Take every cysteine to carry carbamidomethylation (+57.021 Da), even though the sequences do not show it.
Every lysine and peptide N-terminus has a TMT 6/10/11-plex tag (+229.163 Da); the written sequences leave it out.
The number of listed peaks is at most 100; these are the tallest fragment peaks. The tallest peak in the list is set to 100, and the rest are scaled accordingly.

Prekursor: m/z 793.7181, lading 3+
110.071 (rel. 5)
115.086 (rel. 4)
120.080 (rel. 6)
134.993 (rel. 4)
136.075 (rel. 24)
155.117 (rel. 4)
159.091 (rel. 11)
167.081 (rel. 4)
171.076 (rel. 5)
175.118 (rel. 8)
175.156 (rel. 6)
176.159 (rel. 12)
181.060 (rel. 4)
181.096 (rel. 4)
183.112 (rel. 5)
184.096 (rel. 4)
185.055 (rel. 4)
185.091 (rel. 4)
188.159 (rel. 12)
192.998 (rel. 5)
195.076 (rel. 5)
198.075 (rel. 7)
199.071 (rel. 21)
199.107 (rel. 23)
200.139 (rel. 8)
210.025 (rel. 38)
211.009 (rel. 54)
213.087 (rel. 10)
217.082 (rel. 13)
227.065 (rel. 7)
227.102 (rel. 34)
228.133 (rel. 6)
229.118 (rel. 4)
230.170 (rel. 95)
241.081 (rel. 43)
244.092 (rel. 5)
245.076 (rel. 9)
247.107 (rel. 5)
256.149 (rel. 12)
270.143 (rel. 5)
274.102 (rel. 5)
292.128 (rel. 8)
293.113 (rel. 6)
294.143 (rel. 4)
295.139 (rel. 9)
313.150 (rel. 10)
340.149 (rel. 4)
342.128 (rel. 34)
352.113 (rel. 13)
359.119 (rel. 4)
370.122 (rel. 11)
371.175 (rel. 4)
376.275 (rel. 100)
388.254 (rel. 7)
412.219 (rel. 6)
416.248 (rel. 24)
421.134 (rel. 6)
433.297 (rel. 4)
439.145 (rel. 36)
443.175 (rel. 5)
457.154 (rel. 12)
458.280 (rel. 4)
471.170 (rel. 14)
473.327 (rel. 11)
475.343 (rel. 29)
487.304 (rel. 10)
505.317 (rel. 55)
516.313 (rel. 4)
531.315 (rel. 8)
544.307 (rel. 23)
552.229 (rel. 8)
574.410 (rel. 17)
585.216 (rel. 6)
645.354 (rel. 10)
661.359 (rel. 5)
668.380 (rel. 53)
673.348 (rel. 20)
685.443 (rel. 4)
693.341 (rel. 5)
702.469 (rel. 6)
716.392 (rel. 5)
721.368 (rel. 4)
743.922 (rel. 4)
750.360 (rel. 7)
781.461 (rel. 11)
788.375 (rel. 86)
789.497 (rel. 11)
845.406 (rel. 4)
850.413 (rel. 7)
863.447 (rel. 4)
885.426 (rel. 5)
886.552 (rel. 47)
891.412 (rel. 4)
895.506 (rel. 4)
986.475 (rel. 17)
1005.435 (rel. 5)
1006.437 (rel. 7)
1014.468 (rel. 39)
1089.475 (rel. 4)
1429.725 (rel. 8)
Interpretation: WQEDPEPEDENLYEK
Confidence: 99%
Theoretical neutral mass: 2378.1320 Da; Mass error: +0.2 ppm; Bond coverage: 11 of 14; Protein's organism: Homo sapiens
Fragment assignments: {"136.08": "Imm-Y", "159.09": "Imm-W", "230.17": "cleaved tag", "342.13": "internal EDP", "359.12": "internal DEN", "376.28": "y1", "388.25": "a1", "416.25": "b1", "471.17": "internal EDPE", "487.30": "y2-H2O", "505.32": "y2", "516.31": "a2", "544.31": "b2", "585.22": "internal PEDEN", "645.35": "a3", "668.38": "y3", "673.35": "b3", "781.46": "y4", "788.38": "b4", "885.43": "b5", "895.51": "y5", "986.48": "a6", "1014.47": "b6"}

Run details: Sample origin: Homo sapiens. Conditions of this sample: strain: KKU-213; material: biliary tract cancer cells; extract: whole proteome. Proteolysis was carried out with trypsin. Mass spectrometer: Q Exactive.